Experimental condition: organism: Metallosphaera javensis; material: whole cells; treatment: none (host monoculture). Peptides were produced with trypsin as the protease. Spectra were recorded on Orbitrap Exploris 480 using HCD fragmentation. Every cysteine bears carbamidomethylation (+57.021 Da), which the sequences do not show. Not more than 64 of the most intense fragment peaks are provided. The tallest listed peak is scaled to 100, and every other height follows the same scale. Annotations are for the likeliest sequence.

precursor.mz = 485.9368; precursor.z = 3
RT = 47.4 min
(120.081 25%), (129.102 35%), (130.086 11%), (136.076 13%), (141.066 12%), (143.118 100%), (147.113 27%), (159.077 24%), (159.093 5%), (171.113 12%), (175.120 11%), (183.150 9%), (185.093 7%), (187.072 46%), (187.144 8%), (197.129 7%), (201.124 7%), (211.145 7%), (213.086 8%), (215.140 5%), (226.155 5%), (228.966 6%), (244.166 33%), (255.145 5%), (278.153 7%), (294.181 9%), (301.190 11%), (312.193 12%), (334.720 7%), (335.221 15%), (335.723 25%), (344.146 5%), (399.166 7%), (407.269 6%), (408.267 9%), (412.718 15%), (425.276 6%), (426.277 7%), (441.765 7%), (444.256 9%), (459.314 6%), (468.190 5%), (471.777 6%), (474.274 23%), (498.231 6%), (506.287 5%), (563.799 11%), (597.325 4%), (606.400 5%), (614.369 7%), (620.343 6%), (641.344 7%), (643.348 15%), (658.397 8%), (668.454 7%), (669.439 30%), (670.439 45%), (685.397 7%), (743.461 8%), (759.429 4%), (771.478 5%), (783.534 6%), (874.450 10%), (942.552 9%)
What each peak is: {"y1": 147.11, "y5": 606.40, "y6": 743.46, "y8": 942.55, "y8++": 471.78, "y11++": 643.35, "b2": 171.11, "y1-H2O": 129.10, "y1-NH3": 130.09, "a2": 143.12, "internal IDD": 344.15, "F immonium": 120.08}
Interpretation: GIDDIAQHFLAKK
Confidence in the match: 90%
Other possibilities: n/a
Mods: none
Theoretical neutral mass: 1454.7882 Da
Measured neutral mass: 1454.789 Da
Order not fixed by the main ion series: G1-I2, D3-I5, A6-Q7, F9-K12
Probable co-eluting peptide: KPIVGYIAGLTAPR [z=3] - y1 175.12, b2 226.16, y4 444.26, b6 658.40, y7 685.40, b7 771.48